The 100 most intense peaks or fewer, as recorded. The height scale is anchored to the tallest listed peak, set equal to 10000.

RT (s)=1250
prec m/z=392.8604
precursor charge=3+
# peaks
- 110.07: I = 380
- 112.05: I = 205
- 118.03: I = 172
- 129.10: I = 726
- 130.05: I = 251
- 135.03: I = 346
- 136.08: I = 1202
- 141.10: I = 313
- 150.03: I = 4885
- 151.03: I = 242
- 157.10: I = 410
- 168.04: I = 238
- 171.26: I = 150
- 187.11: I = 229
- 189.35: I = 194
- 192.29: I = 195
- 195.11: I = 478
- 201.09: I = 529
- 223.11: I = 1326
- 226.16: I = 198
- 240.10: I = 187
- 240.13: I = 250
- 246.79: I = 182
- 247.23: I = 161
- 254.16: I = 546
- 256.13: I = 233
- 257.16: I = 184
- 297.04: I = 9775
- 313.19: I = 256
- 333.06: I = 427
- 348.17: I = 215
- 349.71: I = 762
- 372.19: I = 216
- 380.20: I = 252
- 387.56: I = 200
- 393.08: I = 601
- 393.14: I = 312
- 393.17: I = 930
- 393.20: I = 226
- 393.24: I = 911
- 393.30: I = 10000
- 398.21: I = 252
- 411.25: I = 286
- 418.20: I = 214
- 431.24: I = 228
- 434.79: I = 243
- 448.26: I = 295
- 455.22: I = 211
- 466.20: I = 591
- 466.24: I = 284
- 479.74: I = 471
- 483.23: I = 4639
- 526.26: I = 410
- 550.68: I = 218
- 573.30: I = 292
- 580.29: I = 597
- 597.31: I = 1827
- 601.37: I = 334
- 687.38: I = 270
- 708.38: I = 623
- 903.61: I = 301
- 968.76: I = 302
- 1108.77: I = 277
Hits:
1) RPNDPKSYEA	secure
Modified residues: none | Calculated mass: 1175.5571 Da | Precursor error: +1.9 ppm | Share of listed intensity explained: 19% | Backbone bonds with an ion: 6 of 9 | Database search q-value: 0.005 | Observed mass: 1175.559 Da | Residues whose order the peaks leave open: R1-P2, N3-D4, E9-A10
Peak annotations: [(254.16, "b2 +RP"), (483.23, "b4 +ND"), (580.29, "b5 +P"), (708.38, "b6 +K"), (398.21, "b7 2+ +S"), (479.74, "b8 2+ +Y"), (201.09, "y2-H2O"), (466.20, "b4-NH3"), (313.19, "int(PKS)"), (455.22, "int(NDPK)"), (136.08, "imm(Y)")]

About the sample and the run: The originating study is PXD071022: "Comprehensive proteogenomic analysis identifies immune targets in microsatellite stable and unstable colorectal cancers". The sample was taken from Homo sapiens. Note that the peptides were measured with no protease digestion. Data were collected on Orbitrap Ascend.